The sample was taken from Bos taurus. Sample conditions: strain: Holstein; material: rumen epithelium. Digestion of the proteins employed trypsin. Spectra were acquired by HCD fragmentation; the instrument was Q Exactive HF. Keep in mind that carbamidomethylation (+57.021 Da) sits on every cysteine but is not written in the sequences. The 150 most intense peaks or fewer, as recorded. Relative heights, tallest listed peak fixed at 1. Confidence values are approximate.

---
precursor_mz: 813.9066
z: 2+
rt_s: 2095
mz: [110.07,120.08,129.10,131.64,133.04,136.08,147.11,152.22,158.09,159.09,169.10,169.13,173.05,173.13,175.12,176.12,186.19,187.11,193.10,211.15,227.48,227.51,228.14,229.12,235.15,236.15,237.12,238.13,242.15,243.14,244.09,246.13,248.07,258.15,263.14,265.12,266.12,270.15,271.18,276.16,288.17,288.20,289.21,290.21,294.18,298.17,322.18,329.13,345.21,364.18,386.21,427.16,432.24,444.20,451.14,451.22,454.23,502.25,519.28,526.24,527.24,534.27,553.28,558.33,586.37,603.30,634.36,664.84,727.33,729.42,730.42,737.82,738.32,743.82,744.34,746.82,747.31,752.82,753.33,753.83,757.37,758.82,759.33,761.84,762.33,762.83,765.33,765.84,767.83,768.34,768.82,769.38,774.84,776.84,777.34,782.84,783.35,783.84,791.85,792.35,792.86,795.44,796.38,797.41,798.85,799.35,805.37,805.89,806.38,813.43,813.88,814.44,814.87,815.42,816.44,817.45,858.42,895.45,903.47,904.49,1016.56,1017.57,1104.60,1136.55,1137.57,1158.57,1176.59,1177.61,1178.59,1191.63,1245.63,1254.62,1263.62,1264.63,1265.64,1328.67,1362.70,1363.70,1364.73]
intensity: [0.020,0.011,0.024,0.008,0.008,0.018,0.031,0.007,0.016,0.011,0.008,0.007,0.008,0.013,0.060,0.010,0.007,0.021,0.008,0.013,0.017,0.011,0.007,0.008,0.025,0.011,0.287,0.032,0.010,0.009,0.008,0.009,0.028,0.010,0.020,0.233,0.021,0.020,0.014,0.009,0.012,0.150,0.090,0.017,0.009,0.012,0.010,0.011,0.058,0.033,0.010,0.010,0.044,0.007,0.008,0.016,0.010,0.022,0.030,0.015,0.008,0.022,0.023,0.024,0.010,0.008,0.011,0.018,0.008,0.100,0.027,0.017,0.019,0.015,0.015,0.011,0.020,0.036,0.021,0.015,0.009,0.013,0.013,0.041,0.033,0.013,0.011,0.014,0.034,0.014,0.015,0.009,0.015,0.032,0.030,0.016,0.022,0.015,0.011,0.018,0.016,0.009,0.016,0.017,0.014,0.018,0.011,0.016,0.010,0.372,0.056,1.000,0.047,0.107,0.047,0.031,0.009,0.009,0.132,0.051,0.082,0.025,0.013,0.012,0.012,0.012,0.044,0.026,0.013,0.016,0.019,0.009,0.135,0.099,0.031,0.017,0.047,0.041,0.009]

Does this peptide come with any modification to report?
None to report.

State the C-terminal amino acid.
K (lysine).

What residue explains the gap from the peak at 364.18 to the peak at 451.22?
The separation is 87.04, consistent with serine (S) at residue mass 87.03.

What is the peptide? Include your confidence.
TYVSCLSSPLSSPTK 99%

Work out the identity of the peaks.
  237.12 a2
  265.12 b2
  1263.62 y12
  903.47 y9
  729.42 y7
  1264.63 y12 M+1
  1016.56 y10
  345.21 y3
  1362.70 y13
  816.44 y8
  1176.59 y11
  432.24 y4
  1363.70 y13 M+1
  364.18 b3
  238.13 a2 M+1
  147.11 y1
  817.45 y8 M+1
  1265.64 y12 M+2
  519.28 y5
  248.07 int SC
  730.42 y7 M+1
  1177.61 y11 M+1
  235.15 int YV-CO
  1017.57 y10 M+1
  129.10 y1-H2O
  502.25 y5-NH3
  266.12 b2 M+1
  187.11 int VS
  263.14 int YV
  1245.63 y12-H2O
  136.08 immonium Y
  451.22 b4
  211.15 int PL
  298.17 int SPL
  1158.57 y11-H2O
  133.04 immonium C(cam)
  169.10 int VS-H2O

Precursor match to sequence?
Against the calculated m/z of 813.9058, the error is +1.0 ppm.

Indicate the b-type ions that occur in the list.
b2, b3 and b4.